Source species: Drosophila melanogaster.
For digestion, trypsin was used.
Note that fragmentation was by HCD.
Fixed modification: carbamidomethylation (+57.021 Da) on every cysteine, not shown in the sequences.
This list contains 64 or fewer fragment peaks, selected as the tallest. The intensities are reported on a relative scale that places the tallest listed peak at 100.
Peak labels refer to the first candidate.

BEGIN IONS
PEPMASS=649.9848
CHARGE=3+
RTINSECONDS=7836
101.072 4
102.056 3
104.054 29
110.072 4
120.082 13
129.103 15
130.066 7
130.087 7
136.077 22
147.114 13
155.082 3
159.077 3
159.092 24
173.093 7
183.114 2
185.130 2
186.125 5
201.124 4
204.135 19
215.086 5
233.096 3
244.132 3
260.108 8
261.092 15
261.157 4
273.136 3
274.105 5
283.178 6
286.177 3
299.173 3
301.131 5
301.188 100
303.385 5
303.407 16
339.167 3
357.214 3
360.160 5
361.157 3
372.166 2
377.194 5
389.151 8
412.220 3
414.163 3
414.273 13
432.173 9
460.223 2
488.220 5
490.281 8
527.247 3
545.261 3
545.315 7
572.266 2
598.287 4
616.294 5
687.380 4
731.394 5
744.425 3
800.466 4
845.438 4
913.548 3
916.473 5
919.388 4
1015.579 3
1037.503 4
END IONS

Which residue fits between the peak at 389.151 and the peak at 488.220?
It works out to 99.069, which fits valine (V) (residue mass 99.068).

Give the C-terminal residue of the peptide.
Lysine, written K.

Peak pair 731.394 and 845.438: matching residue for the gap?
They sit 114.044 apart, and that matches asparagine (N) (residue mass 114.043).

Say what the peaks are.
147.114 y1 +K; 204.135 y2 +G; 301.188 y3 +P; 414.273 y4 +I; 545.315 y5 +M; 731.394 y6 +W; 845.438 y7 +N; 916.473 y8 +A; 260.108 b3 +GAM; 389.151 b4 +E; 488.220 b5 +V; 919.388 b10; 129.103 y1-H2O; 130.087 y1-NH3; 186.125 y2-H2O; 283.178 y3-H2O; 101.072 a2; 361.157 a4; 460.223 a5; 155.082 internal PG; 159.077 internal SA; 173.093 internal AT; 185.130 internal LA; 233.096 internal ME-CO; 261.092 internal ME; 273.136 internal NW-CO; 274.105 internal TGD; 299.173 internal LAN; 301.131 internal NW; 360.160 internal MEV; 372.166 internal ANW; 432.173 internal NWM; 102.056 Imm-E; 104.054 Imm-M; 159.092 Imm-W

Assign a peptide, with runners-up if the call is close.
{"GAMEVSATGDLANWMIPGK": 0.99}

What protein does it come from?
Succinyl-CoA:3-ketoacid-coenzyme A transferase, mitochondrial (Scot, Q9W058), residues 396 to 414; number of other genes with the same peptide: 1.

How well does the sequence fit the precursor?
By calculation the m/z is 649.9816, which means an error of +4.9 ppm.